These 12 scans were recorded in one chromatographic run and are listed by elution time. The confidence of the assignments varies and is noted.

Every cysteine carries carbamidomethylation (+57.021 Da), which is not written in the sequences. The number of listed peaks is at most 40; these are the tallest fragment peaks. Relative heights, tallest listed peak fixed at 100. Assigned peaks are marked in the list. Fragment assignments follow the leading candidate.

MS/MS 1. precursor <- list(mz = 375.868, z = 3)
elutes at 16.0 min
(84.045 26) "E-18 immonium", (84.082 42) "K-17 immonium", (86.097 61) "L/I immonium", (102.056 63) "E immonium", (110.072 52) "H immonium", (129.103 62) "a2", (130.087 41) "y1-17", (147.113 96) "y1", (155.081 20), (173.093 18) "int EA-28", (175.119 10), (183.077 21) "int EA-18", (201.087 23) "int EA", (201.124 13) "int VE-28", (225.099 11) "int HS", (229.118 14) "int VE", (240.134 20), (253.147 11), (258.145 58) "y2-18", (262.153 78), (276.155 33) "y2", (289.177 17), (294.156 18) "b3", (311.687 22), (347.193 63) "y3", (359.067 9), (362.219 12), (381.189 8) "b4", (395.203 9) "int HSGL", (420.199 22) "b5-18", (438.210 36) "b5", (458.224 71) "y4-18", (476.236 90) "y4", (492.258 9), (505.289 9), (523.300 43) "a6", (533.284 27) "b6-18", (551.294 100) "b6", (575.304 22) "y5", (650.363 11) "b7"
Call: GVHSGLVEAEK
Confidence in the match: 99%

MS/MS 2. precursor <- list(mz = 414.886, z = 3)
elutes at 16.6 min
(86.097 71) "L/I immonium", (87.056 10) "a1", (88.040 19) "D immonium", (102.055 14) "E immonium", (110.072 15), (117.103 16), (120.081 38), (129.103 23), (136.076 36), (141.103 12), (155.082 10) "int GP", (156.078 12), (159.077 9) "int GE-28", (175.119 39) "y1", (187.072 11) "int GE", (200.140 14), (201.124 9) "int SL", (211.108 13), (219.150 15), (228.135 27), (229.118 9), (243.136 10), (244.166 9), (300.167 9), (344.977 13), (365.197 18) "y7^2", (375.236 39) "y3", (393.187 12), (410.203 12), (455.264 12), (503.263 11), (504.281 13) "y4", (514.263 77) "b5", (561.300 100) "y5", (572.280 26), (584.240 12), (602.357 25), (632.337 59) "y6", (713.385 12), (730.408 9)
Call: NKDVGPAGESLR
Confidence in the match: 99%

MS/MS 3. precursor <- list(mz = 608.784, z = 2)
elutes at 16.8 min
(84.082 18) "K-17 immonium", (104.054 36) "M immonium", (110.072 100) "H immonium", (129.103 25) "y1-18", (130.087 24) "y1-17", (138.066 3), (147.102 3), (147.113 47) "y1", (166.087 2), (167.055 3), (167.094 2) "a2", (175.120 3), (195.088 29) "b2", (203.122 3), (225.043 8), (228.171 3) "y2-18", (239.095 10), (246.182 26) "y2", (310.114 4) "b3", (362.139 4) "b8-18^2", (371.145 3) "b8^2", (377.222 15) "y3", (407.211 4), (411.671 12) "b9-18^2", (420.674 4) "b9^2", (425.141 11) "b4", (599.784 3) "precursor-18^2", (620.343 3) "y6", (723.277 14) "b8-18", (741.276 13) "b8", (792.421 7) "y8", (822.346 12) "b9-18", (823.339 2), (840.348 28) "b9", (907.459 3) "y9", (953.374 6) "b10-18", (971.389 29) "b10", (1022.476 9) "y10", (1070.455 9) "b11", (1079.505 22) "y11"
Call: HGDDTAGSVMVK
Confidence in the match: 99%

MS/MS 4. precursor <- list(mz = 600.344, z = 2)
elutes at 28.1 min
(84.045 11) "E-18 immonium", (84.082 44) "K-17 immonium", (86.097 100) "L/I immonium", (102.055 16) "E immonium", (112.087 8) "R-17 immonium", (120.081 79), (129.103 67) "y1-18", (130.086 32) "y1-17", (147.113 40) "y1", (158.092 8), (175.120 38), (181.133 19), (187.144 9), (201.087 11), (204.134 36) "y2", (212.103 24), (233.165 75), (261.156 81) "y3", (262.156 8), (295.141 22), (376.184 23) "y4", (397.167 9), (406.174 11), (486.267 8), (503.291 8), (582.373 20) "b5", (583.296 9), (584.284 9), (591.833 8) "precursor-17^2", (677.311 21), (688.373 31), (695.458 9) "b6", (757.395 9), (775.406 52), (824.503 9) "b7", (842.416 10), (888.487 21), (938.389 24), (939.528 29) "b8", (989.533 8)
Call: RQIAIIEDGGK
Confidence in the match: 99%
Likely co-fragmented peptide: NPTLSGQASIGR/2 at m/z 600.82, with 175.120 [y1], 212.103 [b2], 503.291 [y5], 688.373 [y7], 775.406 [y8], 888.487 [y9]

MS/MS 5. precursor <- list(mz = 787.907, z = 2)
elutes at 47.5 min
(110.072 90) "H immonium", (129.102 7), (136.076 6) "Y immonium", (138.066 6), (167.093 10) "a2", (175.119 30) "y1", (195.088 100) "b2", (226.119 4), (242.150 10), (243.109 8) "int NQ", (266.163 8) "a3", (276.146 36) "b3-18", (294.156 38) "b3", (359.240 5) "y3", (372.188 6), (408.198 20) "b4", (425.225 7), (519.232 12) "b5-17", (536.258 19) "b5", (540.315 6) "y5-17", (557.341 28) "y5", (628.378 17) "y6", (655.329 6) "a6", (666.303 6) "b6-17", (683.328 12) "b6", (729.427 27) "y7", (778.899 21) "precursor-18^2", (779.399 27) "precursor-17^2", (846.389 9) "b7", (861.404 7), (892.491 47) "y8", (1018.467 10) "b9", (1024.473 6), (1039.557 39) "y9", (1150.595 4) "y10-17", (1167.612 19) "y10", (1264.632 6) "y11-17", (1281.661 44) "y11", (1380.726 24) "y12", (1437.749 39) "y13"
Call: HGVNQFYTAPTAIR
Confidence in the match: 99%

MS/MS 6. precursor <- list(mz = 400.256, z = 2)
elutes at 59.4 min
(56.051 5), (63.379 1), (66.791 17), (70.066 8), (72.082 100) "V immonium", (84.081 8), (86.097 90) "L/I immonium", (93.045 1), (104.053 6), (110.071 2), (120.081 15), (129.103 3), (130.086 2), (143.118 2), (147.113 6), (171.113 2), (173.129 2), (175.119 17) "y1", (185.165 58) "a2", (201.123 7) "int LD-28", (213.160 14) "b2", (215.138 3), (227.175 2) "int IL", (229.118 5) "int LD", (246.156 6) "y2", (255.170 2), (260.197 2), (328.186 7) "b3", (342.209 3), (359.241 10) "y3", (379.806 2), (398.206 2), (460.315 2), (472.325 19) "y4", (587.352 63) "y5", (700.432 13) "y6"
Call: VLDILAR
Confidence in the match: 99%

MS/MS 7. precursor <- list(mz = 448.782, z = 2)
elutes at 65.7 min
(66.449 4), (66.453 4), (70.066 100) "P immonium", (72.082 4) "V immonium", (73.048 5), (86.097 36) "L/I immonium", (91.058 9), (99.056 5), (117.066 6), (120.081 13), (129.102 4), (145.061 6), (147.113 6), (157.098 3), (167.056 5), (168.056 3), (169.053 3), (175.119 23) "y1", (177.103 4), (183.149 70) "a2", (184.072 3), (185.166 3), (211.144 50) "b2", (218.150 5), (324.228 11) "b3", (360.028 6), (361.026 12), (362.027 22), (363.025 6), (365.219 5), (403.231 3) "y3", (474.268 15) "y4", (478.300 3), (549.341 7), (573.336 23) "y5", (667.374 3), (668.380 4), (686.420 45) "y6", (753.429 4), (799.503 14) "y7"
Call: PLLVALDR
Confidence in the match: 90%
Likely co-fragmented peptide: GSGFAIFAK/2 at m/z 449.25, with 145.061 [b2], 147.113 [y1], 218.150 [y2], 365.219 [y3], 478.300 [y4], 549.341 [y5], 753.429 [y7]

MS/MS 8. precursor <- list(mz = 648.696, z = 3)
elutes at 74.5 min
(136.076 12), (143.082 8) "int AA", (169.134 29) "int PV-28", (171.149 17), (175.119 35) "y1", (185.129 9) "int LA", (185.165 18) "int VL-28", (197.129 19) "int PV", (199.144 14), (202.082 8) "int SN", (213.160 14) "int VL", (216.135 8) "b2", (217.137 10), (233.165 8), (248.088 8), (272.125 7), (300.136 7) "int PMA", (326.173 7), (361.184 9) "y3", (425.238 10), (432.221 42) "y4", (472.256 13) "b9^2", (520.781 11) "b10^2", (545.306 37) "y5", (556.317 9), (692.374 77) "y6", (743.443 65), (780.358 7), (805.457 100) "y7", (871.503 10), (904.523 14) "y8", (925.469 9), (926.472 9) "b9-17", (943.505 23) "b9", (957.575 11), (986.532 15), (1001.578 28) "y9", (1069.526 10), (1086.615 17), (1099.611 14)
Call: SKKPMAVSNPVLFLAADR
Confidence in the match: 99%

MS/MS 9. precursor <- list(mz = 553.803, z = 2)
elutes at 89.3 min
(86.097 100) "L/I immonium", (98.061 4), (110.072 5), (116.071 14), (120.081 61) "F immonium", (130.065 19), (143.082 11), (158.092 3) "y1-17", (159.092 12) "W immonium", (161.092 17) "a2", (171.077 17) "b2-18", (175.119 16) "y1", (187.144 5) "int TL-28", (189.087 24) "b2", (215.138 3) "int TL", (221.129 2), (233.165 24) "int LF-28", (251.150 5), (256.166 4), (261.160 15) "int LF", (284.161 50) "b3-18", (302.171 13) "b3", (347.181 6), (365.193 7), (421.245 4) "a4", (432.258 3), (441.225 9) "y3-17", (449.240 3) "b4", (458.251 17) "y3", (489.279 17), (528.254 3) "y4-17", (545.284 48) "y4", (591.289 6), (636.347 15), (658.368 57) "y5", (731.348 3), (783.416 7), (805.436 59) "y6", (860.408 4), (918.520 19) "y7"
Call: STLFLSPWR
Confidence in the match: 99%
Likely co-fragmented peptide: HLNPEWTFFGAVSR/3 at m/z 554.28, with 251.150 [b2], 365.193 [b3], 432.258 [y4], 489.279 [y5], 591.289 [b5], 636.347 [y6], 783.416 [y7]

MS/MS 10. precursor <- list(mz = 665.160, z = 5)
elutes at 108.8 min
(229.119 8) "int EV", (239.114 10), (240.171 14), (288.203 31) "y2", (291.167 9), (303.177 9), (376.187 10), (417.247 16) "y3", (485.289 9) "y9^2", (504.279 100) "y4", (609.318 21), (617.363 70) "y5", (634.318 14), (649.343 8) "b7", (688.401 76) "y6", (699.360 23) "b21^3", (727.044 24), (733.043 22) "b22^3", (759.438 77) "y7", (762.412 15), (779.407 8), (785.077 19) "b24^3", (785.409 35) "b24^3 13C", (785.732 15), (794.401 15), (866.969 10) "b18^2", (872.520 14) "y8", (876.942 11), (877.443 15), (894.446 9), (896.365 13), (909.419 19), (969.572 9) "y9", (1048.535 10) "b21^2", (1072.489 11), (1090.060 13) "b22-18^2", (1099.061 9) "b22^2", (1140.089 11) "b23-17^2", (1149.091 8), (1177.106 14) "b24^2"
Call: GAAQAHLLGLEVHAGHGLTFDTVGPIAAISELR
Confidence in the match: 90%

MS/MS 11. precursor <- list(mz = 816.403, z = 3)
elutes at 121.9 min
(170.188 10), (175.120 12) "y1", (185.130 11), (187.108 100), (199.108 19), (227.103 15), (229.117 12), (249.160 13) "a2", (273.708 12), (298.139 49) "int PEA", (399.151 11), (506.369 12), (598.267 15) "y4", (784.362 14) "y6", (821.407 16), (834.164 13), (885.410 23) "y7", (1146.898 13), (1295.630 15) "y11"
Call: LYTEAGADAIFPEALTSVEM[+15.9949]FR
Confidence in the match: 60%

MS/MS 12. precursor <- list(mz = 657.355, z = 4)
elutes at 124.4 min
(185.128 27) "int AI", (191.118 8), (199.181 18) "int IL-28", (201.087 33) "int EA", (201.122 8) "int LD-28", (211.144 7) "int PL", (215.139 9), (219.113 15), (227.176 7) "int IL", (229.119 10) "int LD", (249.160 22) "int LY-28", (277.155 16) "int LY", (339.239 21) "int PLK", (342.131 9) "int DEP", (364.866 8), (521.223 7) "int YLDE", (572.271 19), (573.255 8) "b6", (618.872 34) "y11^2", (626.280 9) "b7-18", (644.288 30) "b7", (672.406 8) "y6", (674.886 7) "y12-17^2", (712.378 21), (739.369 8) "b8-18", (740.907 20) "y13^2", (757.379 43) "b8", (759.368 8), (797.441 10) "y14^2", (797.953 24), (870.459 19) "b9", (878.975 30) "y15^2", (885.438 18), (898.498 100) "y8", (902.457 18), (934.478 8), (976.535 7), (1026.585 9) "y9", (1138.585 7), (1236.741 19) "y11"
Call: TGDDAIAILYLDEPLKPEALEALR
Confidence in the match: 90%

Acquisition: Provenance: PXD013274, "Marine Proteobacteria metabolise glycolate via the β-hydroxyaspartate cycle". Sampled organism(s): Paracoccus denitrificans PD1222. The sample: strain: PD1222; material: cells; time: mid-exponential phase; extract: SDS lysate, tryptic peptides (SP3). Enzyme: trypsin. Instrument = Q Exactive.